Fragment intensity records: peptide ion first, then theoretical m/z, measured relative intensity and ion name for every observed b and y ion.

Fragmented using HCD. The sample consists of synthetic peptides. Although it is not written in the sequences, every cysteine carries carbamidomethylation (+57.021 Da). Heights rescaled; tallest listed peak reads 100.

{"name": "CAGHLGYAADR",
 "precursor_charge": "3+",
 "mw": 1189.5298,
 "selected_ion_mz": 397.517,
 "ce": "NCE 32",
 "data": [[175.119, 70.02, "y1"], [181.095, 2.00, "y3++"], [213.581, 3.00, "b4++"], [232.075, 2.00, "b2"], [289.096, 3.00, "b3"], [290.146, 17.00, "y2"], [361.183, 56.01, "y3"], [426.155, 26.00, "b4"], [432.220, 73.00, "y4"], [451.728, 11.00, "y8++"], [480.238, 2.00, "y9++"], [515.757, 3.00, "y10++"], [595.283, 31.01, "y5"], [652.305, 100.00, "y6"], [759.324, 3.00, "b7"], [765.389, 47.00, "y7"]]}

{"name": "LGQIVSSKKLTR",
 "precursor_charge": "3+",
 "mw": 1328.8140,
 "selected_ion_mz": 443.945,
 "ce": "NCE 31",
 "data": [[171.113, 29.00, "b2"], [175.119, 4.00, "y1"], [276.167, 3.00, "y2"], [299.171, 24.00, "b3"], [323.224, 4.00, "y5++"], [366.740, 4.00, "y6++"], [389.251, 8.00, "y3"], [410.256, 21.00, "y7++"], [459.790, 40.99, "y8++"], [516.332, 33.01, "y9++"], [517.346, 16.00, "y4"], [580.362, 9.00, "y10++"], [608.872, 100.00, "y11++"], [732.473, 9.00, "y6"], [819.505, 40.99, "y7"], [918.573, 23.00, "y8"], [1031.657, 6.00, "y9"]]}

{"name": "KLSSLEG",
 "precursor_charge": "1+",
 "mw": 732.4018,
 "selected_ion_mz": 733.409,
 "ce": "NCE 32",
 "data": [[205.082, 34.27, "y2"], [242.186, 39.99, "b2"], [318.166, 31.42, "y3"], [329.218, 62.83, "b3"], [416.250, 31.42, "b4"], [492.230, 25.71, "y5"], [529.334, 91.42, "b5"], [658.377, 100.00, "b6"]]}

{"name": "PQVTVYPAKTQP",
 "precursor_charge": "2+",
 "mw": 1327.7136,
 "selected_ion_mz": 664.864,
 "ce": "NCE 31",
 "data": [[116.071, 14.00, "y1"], [226.119, 100.00, "b2"], [325.187, 46.00, "b3"], [345.177, 2.00, "y3"], [426.235, 15.00, "b4"], [473.272, 7.00, "y4"], [525.303, 15.00, "b5"], [543.303, 7.00, "b10++"], [544.309, 3.00, "y5"], [552.308, 4.00, "y10++"], [607.332, 8.00, "b11++"], [616.338, 3.00, "y11++"], [641.362, 33.01, "y6"], [688.366, 14.00, "b6"], [804.425, 25.00, "y7"], [856.456, 6.00, "b8"], [903.493, 5.00, "y8"], [1004.541, 14.00, "y9"], [1085.599, 5.00, "b10"], [1103.609, 12.00, "y10"], [1213.658, 7.00, "b11"]]}